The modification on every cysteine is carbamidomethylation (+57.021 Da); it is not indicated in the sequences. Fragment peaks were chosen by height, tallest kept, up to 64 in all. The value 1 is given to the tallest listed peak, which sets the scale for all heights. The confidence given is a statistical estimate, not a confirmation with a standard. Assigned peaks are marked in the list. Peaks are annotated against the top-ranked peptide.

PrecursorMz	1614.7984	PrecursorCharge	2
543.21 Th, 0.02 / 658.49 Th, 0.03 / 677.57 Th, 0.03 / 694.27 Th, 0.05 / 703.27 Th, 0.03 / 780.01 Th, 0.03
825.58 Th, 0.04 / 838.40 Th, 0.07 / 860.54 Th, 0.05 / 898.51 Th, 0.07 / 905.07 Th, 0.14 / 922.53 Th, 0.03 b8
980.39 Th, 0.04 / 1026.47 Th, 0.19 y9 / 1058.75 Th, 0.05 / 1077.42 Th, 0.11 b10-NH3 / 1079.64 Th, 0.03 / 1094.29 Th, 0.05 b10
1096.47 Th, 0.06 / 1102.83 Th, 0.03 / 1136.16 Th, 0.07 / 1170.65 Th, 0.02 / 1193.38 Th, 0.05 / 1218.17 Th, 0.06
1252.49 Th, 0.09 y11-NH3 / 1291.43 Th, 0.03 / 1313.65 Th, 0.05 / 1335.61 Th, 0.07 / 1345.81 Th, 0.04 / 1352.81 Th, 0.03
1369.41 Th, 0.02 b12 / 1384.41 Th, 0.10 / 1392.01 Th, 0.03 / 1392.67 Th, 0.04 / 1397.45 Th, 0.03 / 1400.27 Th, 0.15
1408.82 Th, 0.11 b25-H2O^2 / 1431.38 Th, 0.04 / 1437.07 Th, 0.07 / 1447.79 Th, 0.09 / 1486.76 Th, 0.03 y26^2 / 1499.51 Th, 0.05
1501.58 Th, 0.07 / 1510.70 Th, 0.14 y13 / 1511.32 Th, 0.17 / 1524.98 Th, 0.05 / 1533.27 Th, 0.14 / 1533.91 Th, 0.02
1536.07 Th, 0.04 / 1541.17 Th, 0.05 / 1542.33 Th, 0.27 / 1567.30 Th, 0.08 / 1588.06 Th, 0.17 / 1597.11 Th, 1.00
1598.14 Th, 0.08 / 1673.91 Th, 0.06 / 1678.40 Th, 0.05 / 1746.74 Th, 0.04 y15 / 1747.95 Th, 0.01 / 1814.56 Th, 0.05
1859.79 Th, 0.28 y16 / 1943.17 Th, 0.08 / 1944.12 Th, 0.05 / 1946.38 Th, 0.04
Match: QQTQHAVEGDCDIHVLKQDGQFSVLFTK, probable, 90%
Chemical formula: C140H218N40O46S
Calculated monoisotopic mass: 3227.5670 Da
Explained intensity: 20%
Backbone bonds with an ion: 7 of 27
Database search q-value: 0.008
Protein: Alpha-2-HS-glycoprotein (AHSG, P12763)
Organism: Bos taurus
Neutral mass: 3227.582 Da

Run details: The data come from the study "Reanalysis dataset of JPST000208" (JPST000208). Sample: Homo sapiens. Recorded for this sample: material: cultured cells; health: colorectal cancer; mixed cell lines: SW480 (non-metastatic) and SW620 (metastatic). Enzyme: trypsin. The instrument in this experiment was LTQ Orbitrap Velos. Fragment m/z values are accurate only to about 0.5.